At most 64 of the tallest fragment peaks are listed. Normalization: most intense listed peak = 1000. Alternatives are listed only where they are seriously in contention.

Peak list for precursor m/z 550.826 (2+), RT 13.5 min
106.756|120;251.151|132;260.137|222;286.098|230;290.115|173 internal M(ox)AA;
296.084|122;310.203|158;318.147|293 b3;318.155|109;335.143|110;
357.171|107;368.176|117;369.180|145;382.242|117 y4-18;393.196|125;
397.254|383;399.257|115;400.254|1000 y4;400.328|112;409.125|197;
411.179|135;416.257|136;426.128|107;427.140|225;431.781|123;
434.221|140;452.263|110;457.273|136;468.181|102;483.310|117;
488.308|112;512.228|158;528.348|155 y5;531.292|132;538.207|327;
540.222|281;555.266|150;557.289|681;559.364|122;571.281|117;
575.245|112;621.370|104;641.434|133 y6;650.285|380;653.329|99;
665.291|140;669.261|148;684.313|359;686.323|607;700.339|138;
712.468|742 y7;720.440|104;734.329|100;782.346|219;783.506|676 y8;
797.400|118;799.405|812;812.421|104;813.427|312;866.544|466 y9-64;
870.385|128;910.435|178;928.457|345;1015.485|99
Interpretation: AVM(ox)AAIKPGVK [99%]
Measured neutral mass: 1099.637 Da

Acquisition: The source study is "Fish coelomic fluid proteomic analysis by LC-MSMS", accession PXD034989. Peptides were generated by digestion with trypsin. Run on timsTOF Pro.